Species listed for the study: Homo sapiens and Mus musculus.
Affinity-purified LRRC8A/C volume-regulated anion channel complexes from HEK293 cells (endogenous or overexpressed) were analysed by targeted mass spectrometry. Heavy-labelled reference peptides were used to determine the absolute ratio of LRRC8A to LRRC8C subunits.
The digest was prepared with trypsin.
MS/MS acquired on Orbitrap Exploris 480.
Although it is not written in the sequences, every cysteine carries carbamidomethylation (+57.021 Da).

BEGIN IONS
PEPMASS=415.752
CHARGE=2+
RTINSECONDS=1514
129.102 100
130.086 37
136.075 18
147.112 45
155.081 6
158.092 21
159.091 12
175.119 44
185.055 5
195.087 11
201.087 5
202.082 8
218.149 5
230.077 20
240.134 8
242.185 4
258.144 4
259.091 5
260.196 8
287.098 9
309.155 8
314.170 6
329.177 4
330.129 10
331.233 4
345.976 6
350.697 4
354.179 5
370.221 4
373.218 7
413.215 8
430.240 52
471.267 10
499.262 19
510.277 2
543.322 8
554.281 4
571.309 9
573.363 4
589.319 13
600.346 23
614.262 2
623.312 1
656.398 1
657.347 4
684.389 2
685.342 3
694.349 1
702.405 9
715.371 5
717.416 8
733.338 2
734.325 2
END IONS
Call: KEAEIIK
Match probability: 0.60
Measured neutral mass: 829.489 Da
Peak identities: 129.102: y1-H2O, 130.086: y1-NH3, 147.112: y1, 240.134: b2-H2O, 242.185: y2-H2O, 258.144: b2, 260.196: y2, 314.170: internal-AEI, 329.177: b3, 330.129: internal-EAE, 554.281: b5-NH3, 571.309: b5, 573.363: y5, 656.398: a6, 684.389: b6, 702.405: y6